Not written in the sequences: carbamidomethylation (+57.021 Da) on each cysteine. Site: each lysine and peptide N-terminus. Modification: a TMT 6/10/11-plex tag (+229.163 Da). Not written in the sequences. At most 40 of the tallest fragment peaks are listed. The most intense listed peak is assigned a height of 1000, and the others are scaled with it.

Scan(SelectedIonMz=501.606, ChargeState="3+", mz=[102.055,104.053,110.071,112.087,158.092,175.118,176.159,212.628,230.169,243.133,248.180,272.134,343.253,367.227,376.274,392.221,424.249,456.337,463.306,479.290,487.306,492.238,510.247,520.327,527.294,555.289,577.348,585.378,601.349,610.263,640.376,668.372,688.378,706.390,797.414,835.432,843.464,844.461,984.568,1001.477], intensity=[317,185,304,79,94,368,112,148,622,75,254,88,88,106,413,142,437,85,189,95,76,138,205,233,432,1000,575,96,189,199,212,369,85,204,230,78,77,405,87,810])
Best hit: HGMLEEGGSK
Probability correct: 0.99
Alternative assignments: none found
Matched intensity: 64% | Bonds covered: 9 of 9 | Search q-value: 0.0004
Assignments:
376.274	y1
463.306	y2
520.327	y3
577.348	y4
706.390	y5
835.432	y6
367.227	b1
424.249	b2
212.628	b2²⁺
555.289	b3
668.372	b4
797.414	b5
492.238	b7²⁺
688.378	y5-H2O
527.294	a3
640.376	a4
243.133	int LE
102.055	imm E
104.053	imm M
110.071	imm H
230.169	cleaved tag

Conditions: Sampled organism(s): Nematostella vectensis. Conditions of this sample: material: decellularized mesoglea (extracellular matrix). Proteolysis: trypsin. Which instrument? Q Exactive.